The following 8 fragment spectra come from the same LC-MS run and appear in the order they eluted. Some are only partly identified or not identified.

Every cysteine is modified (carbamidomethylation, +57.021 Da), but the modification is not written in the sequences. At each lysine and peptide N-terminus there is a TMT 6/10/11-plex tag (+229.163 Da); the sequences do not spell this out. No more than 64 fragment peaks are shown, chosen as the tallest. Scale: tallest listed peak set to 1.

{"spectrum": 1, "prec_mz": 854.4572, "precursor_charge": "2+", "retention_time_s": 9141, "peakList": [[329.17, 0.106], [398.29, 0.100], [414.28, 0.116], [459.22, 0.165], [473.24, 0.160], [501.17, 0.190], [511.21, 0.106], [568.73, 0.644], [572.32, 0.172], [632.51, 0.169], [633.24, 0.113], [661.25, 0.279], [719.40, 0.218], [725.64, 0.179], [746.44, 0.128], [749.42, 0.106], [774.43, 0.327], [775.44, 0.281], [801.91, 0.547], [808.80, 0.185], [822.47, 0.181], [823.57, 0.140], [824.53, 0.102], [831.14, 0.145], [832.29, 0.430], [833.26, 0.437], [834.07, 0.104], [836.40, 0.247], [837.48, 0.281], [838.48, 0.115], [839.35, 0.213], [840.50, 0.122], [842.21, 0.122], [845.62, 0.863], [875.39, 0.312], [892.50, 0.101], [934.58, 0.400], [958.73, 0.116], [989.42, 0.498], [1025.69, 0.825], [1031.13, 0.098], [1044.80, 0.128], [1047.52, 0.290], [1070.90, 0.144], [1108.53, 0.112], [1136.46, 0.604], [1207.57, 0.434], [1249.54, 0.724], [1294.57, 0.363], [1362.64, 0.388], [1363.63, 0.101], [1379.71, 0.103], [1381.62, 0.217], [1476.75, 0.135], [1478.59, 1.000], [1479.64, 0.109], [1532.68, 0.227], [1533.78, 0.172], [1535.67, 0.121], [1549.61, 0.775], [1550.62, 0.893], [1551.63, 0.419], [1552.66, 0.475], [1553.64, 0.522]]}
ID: PSSCLTNFLLNGR (confidence 0.99)
Matched peaks: 459.22 is y4, 572.32 is y5, 719.40 is y6, 833.26 is y7, 934.58 is y8, 1047.52 is y9, 1207.57 is y10, 1294.57 is y11, 1381.62 is y12, 414.28 is b2, 501.17 is b3, 661.25 is b4, 774.43 is b5, 875.39 is b6, 989.42 is b7, 1136.46 is b8, 1249.54 is b9, 1362.64 is b10, 1476.75 is b11, 329.17 is y3-NH3, 473.24 is a3, 633.24 is a4, 746.44 is a5, 1108.53 is a8, 845.62 is prec-H2O++, 834.07 is y7 iso1

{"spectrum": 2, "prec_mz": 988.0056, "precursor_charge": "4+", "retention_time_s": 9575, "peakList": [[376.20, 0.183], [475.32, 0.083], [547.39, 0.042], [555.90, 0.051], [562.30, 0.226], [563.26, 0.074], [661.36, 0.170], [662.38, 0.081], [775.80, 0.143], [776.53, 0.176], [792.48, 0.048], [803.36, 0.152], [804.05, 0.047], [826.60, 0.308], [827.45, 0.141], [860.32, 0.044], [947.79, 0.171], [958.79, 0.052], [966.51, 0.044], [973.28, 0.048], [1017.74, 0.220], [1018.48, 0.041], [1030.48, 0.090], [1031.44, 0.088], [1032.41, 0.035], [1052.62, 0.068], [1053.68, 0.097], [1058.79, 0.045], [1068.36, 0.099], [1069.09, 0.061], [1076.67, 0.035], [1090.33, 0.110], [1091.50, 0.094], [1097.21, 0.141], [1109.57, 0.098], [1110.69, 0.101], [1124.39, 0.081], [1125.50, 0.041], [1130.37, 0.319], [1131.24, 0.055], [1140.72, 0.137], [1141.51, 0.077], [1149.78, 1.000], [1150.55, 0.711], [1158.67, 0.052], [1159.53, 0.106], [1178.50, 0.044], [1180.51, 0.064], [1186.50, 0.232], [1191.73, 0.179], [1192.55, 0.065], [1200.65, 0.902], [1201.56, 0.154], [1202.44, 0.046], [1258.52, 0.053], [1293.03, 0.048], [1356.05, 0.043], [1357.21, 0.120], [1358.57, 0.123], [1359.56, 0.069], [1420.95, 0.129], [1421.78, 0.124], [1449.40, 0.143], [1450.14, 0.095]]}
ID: GLVEPVNVVDN(deam)GDGTHTVTYTPSQEGPYMVSVK (confidence 0.70); or GLVEPVN(deam)VVDNGDGTHTVTYTPSQEGPYMVSVK (confidence 0.15); or none of these (confidence 0.15)
Matched peaks for the leading candidate: 376.20 is y1, 475.32 is y2, 562.30 is y3, 661.36 is y4, 792.48 is y5, 1052.62 is y7, 1109.57 is y8, 775.80 is y12++, 826.60 is y13++, 1017.74 is b18++, 1068.36 is b19++, 1149.78 is b20++, 1356.05 is b24++, 1420.95 is b25++, 1449.40 is b26++, 1140.72 is b20-H2O++, 563.26 is y3 iso1, 662.38 is y4 iso1

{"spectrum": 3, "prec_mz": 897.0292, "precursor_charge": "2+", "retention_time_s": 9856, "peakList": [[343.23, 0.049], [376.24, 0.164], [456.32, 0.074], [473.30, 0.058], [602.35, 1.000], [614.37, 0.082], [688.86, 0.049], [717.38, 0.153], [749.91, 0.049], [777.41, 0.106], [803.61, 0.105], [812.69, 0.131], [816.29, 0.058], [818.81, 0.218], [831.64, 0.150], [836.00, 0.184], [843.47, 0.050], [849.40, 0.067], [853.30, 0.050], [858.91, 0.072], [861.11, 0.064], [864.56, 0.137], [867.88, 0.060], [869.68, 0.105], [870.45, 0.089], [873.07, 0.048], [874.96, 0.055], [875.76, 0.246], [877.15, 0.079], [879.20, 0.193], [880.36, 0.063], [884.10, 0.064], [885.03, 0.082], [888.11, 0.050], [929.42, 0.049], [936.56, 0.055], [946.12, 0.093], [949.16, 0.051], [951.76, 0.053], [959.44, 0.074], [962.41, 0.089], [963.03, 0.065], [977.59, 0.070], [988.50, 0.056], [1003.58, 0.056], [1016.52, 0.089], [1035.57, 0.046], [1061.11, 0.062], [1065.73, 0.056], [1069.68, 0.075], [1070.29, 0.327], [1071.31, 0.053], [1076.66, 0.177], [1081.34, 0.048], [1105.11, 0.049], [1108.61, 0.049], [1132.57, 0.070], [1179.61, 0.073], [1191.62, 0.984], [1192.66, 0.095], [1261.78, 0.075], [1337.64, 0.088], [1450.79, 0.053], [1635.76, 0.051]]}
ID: LISAYSLVDPEK (confidence 0.99)
Matched peaks: 376.24 is y1, 602.35 is y3, 717.38 is y4, 816.29 is y5, 929.42 is y6, 1016.52 is y7, 1179.61 is y8, 1337.64 is y10, 1450.79 is y11, 343.23 is b1, 456.32 is b2, 614.37 is b4, 777.41 is b5, 864.56 is b6, 977.59 is b7, 1076.66 is b8, 1191.62 is b9, 888.11 is prec-H2O++, 1192.66 is b9 iso1

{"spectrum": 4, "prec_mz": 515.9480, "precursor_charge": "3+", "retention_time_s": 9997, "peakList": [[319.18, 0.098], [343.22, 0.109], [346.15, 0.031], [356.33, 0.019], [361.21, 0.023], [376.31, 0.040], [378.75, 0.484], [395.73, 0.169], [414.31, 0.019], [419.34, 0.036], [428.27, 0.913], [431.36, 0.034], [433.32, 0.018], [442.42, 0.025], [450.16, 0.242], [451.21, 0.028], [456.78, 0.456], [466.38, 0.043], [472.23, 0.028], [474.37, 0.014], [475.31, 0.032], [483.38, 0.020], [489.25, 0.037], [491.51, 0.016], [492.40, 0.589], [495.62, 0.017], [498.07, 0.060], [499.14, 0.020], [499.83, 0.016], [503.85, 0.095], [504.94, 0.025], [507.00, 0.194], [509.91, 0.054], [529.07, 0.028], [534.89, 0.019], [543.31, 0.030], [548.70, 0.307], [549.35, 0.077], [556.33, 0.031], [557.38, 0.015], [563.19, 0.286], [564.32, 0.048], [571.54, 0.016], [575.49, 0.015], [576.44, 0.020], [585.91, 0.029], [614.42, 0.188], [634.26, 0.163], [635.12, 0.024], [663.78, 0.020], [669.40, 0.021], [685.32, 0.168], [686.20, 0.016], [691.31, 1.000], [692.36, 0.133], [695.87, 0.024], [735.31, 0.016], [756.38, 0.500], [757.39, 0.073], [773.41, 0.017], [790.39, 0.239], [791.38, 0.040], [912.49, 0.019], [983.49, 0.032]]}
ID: VLNEAVGALMYH (confidence 0.99)
Matched peaks: 319.18 is y2, 450.16 is y3, 563.19 is y4, 634.26 is y5, 691.31 is y6, 346.15 is y6++, 790.39 is y7, 395.73 is y7++, 431.36 is y8++, 442.42 is b2, 556.33 is b3, 685.32 is b4, 343.22 is b4++, 756.38 is b5, 378.75 is b5++, 428.27 is b6++, 912.49 is b7, 456.78 is b7++, 983.49 is b8, 492.40 is b8++, 548.70 is b9++, 614.42 is b10++, 695.87 is b11++, 451.21 is y3 iso1, 557.38 is b3 iso1, 564.32 is y4 iso1, 635.12 is y5 iso1, 686.20 is b4 iso1, 692.36 is y6 iso1, 757.39 is b5 iso1, 791.38 is y7 iso1

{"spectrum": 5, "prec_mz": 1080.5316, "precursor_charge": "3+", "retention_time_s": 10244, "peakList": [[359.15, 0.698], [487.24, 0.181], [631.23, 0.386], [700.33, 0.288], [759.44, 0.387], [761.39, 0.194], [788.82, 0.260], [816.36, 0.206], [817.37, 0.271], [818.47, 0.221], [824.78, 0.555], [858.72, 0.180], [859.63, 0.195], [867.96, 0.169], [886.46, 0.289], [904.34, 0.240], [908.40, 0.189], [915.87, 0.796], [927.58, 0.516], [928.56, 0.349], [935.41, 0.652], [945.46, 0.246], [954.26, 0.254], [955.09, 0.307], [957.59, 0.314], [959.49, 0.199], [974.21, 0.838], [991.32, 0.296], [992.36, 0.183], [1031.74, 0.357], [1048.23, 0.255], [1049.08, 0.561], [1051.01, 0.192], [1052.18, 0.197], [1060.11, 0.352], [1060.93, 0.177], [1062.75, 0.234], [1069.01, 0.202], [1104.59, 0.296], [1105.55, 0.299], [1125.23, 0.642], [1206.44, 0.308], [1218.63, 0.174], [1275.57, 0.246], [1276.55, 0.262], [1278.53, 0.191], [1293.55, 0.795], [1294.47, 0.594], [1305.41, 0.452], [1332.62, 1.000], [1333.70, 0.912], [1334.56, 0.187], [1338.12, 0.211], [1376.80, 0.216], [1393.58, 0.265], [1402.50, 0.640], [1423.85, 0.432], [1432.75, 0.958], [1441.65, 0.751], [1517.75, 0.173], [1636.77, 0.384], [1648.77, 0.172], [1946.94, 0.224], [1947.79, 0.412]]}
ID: LSAAQEQFGGNPFASLVSNTSSGEGSQPSR (confidence 0.90)
Matched peaks: 359.15 is y3, 487.24 is y4, 631.23 is y6, 817.37 is y8, 904.34 is y9, 991.32 is y10, 1206.44 is y12, 1293.55 is y13, 954.26 is y19++, 700.33 is b5, 957.59 is b7, 1104.59 is b8, 1218.63 is b10, 1332.62 is b11, 867.96 is b15++, 1946.94 is b17, 974.21 is b17++, 1125.23 is b20++, 1305.41 is b24++, 1441.65 is b27++, 886.46 is y9-H2O, 1275.57 is y13-H2O, 1276.55 is y13-NH3, 945.46 is y19-H2O++, 788.82 is b13++ or y16-NH3++, 992.36 is y10 iso1, 1294.47 is y13 iso1

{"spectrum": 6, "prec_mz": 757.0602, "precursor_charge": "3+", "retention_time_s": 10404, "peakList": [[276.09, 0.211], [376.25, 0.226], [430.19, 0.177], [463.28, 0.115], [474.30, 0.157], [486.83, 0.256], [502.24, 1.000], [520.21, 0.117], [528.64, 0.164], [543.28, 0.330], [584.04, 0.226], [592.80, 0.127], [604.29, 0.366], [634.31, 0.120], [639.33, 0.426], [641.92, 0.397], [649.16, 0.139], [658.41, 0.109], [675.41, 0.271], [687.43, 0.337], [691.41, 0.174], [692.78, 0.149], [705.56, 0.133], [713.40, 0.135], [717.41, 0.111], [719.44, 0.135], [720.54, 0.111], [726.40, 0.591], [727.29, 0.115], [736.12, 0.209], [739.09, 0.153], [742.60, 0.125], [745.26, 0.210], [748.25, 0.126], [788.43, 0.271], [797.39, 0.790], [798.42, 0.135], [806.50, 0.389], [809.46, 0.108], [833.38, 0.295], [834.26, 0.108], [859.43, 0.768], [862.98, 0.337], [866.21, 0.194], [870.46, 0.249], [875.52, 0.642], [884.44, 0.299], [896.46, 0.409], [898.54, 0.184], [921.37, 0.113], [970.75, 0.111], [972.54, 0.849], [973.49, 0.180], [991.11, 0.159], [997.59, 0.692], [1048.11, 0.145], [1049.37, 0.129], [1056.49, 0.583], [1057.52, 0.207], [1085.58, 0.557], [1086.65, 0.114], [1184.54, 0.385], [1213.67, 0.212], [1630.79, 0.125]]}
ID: VCN(deam)ALALLQCVASHPETR (confidence 0.98)
Matched peaks: 276.09 is y2, 502.24 is y4, 639.33 is y5, 726.40 is y6, 797.39 is y7, 896.46 is y8, 1056.49 is y9, 528.64 is y9++, 1184.54 is y10, 592.80 is y10++, 649.16 is y11++, 833.38 is y15++, 604.29 is b3, 675.41 is b4, 788.43 is b5, 859.43 is b6, 430.19 is b6++, 972.54 is b7, 486.83 is b7++, 1085.58 is b8, 543.28 is b8++, 1213.67 is b9, 687.43 is b10++, 1630.79 is b13, 884.44 is b14++, 997.59 is b16++, 1048.11 is b17++, 658.41 is b4-NH3, 875.52 is b14-H2O++, 727.29 is y6 iso1, 798.42 is y7 iso1, 973.49 is b7 iso1, 1057.52 is y9 iso1, 1086.65 is b8 iso1

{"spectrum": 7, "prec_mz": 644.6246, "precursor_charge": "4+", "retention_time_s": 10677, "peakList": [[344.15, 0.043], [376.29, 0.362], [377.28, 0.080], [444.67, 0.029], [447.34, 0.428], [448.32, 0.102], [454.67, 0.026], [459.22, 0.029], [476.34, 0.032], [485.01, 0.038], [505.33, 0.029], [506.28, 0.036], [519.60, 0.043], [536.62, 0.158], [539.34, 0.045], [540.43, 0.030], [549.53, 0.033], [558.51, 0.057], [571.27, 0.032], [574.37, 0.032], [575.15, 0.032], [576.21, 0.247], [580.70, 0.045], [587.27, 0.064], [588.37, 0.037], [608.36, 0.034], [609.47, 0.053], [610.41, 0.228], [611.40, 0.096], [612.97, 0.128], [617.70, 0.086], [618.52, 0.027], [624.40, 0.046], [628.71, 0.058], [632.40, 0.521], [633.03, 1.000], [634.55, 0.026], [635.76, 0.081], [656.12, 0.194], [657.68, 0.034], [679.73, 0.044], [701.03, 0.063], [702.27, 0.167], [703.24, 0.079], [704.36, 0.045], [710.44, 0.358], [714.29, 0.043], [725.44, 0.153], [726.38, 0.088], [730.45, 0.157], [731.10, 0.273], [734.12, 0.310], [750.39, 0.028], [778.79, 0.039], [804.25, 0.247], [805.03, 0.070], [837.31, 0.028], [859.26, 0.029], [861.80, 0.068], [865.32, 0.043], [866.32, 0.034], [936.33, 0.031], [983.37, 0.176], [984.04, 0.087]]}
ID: RPILQSLLLPVM(ox)DQDYAK with an M+1 precursor (confidence 0.99)
Matched peaks: 376.29 is y1, 447.34 is y2, 610.41 is y3, 725.44 is y4, 576.21 is b8++, 632.40 is b9++, 730.45 is b11++, 804.25 is b12++, 983.37 is b15++, 377.28 is y1 iso1, 448.32 is y2 iso1, 611.40 is y3 iso1, 726.38 is y4 iso1

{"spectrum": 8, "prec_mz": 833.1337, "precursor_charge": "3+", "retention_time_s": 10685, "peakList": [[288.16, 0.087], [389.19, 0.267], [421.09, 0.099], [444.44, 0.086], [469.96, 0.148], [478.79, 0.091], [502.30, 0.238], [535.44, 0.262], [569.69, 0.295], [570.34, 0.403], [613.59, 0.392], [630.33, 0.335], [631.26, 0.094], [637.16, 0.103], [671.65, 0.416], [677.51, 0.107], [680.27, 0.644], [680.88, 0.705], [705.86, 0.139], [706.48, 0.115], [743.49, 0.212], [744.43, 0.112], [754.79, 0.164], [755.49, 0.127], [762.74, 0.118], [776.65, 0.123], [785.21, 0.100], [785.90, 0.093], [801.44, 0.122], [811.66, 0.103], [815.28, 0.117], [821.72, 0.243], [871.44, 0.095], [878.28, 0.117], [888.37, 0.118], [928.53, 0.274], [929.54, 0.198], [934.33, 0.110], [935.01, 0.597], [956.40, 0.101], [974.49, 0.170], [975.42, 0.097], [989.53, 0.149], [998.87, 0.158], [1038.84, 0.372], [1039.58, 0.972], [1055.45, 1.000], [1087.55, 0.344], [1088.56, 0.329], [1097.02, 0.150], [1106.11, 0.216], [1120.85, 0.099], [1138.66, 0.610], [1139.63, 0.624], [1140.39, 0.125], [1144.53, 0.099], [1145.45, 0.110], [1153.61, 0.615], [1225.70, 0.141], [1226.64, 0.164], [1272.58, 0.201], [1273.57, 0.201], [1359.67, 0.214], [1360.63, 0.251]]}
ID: QLEN(deam)GTTLGQSPLGQIQLTIR (confidence 0.65); or Q(deam)LENGTTLGQSPLGQIQLTIR (confidence 0.35)
Matched peaks for the leading candidate: 288.16 is y2, 389.19 is y3, 502.30 is y4, 630.33 is y5, 743.49 is y6, 871.44 is y7, 928.53 is y8, 1138.66 is y10, 570.34 is y10++, 1225.70 is y11, 613.59 is y11++, 677.51 is y12++, 705.86 is y13++, 762.74 is y14++, 974.49 is b7, 1087.55 is b8, 1144.53 is b9, 1272.58 is b10, 1359.67 is b11, 680.27 is b11++, 785.90 is b13++, 934.33 is b16++, 1055.45 is b18++, 956.40 is b7-H2O, 989.53 is b17-H2O++, 631.26 is y5 iso1, 929.54 is y8 iso1, 975.42 is b7 iso1, 1273.57 is b10 iso1

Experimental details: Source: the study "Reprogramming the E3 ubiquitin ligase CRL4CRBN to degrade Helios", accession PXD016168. Source species: Homo sapiens. Recorded for this sample: run type: fraction series; strain: Jurkat; material: cells; health: T-cell acute lymphoblastic leukemia cell line; time: 4 hours; tmt channels: vehicle (DMSO) x3, ALV1 1 µM, ALV2 1 µM; fraction: 4. Proteins were proteolysed with trypsin. Spectra from Orbitrap Fusion Lumos, fragmentation method CID. The fragment scans are low resolution (about ±0.5 m/z).